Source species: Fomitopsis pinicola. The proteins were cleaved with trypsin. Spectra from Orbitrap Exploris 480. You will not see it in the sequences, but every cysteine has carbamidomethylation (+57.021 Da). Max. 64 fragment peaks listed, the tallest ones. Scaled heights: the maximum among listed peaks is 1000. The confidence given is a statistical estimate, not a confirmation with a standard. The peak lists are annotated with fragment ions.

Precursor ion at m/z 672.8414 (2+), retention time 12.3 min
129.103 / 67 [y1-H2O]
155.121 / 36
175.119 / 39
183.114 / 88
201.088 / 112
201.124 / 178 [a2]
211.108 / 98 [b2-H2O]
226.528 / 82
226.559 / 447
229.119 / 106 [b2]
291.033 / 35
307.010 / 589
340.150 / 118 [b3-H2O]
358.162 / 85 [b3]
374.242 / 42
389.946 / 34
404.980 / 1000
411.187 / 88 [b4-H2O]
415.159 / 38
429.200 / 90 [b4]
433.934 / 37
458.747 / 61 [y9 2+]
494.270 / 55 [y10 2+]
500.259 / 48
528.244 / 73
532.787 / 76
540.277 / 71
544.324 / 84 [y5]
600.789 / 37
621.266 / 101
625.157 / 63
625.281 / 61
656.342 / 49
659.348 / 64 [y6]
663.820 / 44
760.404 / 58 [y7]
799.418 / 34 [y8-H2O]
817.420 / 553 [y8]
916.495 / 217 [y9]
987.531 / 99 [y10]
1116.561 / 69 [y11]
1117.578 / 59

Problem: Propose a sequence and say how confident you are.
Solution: EVEAVGTDSGRPK
Posterior probability: 0.99
Runners-up: none

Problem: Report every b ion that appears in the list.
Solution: b2, b3 and b4.

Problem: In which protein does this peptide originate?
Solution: Peptidyl-prolyl cis-trans isomerase (FOMPIDRAFT_1024852, S8F8E9, Fomitopsis schrenkii), residues 139 to 151.